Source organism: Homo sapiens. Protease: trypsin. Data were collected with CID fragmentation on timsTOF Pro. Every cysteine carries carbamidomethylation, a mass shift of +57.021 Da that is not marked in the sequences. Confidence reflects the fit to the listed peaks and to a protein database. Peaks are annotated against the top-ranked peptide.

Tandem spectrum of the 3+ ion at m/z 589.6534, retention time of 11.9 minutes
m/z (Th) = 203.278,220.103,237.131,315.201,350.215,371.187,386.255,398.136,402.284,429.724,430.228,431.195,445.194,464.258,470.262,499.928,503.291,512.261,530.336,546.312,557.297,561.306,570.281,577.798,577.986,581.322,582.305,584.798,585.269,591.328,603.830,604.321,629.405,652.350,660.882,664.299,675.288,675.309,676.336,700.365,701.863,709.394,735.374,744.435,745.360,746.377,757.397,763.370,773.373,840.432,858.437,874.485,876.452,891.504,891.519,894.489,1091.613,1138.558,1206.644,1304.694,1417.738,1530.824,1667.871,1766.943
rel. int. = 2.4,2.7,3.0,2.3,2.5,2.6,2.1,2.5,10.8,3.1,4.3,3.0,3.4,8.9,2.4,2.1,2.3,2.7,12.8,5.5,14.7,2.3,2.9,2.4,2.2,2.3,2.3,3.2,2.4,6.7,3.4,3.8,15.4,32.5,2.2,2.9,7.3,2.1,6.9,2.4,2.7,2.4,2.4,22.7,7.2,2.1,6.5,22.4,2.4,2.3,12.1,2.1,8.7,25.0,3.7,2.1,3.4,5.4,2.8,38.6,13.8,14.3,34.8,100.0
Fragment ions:
* 402.28 = y3 +VKR
* 530.34 = y4 +Q
* 629.41 = y5 +V
* 315.20 = y5++
* 744.44 = y6 +D
* 891.50 = y7 +F
* 1091.61 = y9 +SL
* 546.31 = y9++
* 1206.64 = y10 +N(deam)
* 603.83 = y10++
* 652.35 = y11++ +P
* 1417.74 = y12 +N
* 1530.82 = y13 +I
* 1667.87 = y14 +H
* 237.13 = b2 +VH
* 350.22 = b3 +I
* 464.26 = b4 +N
* 561.31 = b5 +P
* 676.34 = b6 +N(deam)
* 763.37 = b7 +S
* 876.45 = b8 +L
* 512.26 = b9++ +F
* 1138.56 = b10 +D
* 874.49 = y7-NH3
* 700.37 = y12-H2O++
* 757.40 = y13-NH3++
* 745.36 = b7-H2O
* 858.44 = b8-H2O
* 429.72 = b8-H2O++
* 735.37 = a7
* 1766.94 = prec
Peptide call: VHINPN(deam)SLFDVQVKR
ID confidence: 99%
PTMs: deamidation on N6
Monoisotopic mass: 1765.9475 Da
Precursor error: -5.2 ppm
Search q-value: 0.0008
Organism: Oryctolagus cuniculus